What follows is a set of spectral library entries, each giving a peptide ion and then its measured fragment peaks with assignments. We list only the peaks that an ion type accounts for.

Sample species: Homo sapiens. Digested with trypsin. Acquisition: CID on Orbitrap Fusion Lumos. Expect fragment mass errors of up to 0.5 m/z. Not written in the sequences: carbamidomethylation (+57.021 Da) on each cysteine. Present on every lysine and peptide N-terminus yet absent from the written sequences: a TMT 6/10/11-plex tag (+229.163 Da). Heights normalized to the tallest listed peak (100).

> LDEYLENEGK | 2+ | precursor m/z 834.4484
315.3 (9%) (a1); 343.2 (19%) (b1); 376.3 (13%) (y1); 433.3 (62%) (y2); 458.3 (100%) (b2); 544.3 (6%) (y3-18);
559.4 (12%) (a3); 562.4 (14%) (y3); 587.4 (64%) (b3); 659.3 (6%) (y4-17); 676.4 (70%) (y4); 722.5 (15%) (a4);
732.6 (7%) (b4-18); 750.5 (42%) (b4); 787.5 (8%) (y5-18); 805.5 (46%) (y5); 806.4 (6%) (y5 iso1); 825.7 (67%) (parent-18^2);
863.5 (38%) (b5); 918.5 (49%) (y6); 992.6 (66%) (b6); 993.5 (7%) (b6 iso1); 1081.6 (58%) (y7); 1106.7 (23%) (b7);
1192.7 (21%) (y8-18); 1207.7 (7%) (a8); 1210.6 (90%) (y8); 1211.5 (9%) (y8 iso1); 1235.6 (60%) (b8); 1236.7 (8%) (b8 iso1);
1292.6 (12%) (b9); 1325.7 (59%) (y9)
Posterior probability: 99%

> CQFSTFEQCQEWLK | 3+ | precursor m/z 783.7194
376.3 (100%) (y1); 377.3 (20%) (y1 iso1); 467.0 (4%) (y5^2); 471.4 (4%) (y2-18); 489.4 (84%) (y2); 490.4 (27%) (y2 iso1);
518.3 (5%) (b2); 565.5 (6%) (b7^2); 602.0 (6%) (y7-18^2); 629.6 (5%) (b8^2); 657.4 (8%) (y3-18); 665.4 (13%) (b3);
675.5 (71%) (y3); 676.5 (30%) (y3 iso1); 709.6 (26%) (b9^2); 752.4 (10%) (b4); 753.4 (7%) (b4 iso1); 804.6 (18%) (y4);
805.6 (11%) (y4 iso1); 837.9 (49%) (b11^2); 853.4 (15%) (b5); 854.5 (9%) (b5 iso1); 930.9 (26%) (b12^2); 987.4 (17%) (b13^2);
1000.5 (19%) (b6); 1092.6 (7%) (y6); 1093.6 (5%) (y6 iso1); 1129.6 (16%) (b7); 1257.7 (17%) (b8); 1417.7 (7%) (b9)
Posterior probability: 99%

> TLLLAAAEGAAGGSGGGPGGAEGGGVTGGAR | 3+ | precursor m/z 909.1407
360.2 (26%) (y4); 461.2 (61%) (y5); 557.4 (25%) (b3); 572.1 (69%) (y14^2); 617.4 (100%) (y7); 657.6 (24%) (y17^2);
674.3 (24%) (y8); 731.5 (72%) (y9); 741.4 (28%) (b5); 758.3 (50%) (y20^2); 812.5 (33%) (b6); 883.5 (40%) (b7);
884.6 (28%) (b7 iso1); 897.9 (50%) (b20^2); 988.6 (37%) (y12); 1012.7 (37%) (b8); 1140.7 (53%) (b10); 1142.6 (84%) (y14);
1143.6 (76%) (y14 iso1); 1199.6 (25%) (y15); 1211.8 (48%) (b11)
Posterior probability: 99%